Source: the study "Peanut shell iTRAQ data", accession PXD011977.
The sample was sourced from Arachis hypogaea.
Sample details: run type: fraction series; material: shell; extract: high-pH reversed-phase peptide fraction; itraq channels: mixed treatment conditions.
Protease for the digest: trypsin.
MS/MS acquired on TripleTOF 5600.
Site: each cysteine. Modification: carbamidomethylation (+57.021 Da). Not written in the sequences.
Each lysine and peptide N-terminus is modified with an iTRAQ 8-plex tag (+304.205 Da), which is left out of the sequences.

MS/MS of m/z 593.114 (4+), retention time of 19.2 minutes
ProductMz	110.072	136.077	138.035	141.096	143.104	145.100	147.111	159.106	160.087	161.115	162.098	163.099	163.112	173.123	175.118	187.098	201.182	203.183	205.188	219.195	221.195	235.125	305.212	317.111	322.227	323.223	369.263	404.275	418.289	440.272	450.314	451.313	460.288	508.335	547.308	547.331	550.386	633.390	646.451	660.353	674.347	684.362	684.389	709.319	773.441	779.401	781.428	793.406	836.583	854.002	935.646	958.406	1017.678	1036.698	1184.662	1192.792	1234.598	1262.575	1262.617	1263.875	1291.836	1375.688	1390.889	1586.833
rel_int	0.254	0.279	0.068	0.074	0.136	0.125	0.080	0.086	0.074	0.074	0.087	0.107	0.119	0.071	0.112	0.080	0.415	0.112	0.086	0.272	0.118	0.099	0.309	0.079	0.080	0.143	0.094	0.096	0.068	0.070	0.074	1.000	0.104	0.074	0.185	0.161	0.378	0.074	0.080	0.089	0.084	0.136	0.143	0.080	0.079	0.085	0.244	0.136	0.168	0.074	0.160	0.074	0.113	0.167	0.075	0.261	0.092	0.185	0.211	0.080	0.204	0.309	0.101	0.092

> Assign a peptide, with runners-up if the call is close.
KVVTVGVVGGSDLVK, probability 99%

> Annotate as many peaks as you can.
* 451.313 = y1
* 550.386 = y2
* 369.263 = b1++
* 836.583 = b2
* 935.646 = b3
* 1036.698 = b4
* 1192.792 = b6
* 1291.836 = b7
* 854.002 = b12++
* 646.451 = y3-NH3
* 317.111 = internal GGSD
* 305.212 = cleaved tag

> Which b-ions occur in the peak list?
b1, b2, b3, b4, b6, b7 and b12.

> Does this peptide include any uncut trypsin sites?
Yes, 1: after K1.

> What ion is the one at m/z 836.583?
m/z 836.583: b2, the first 2 residues (KV), charge 1+.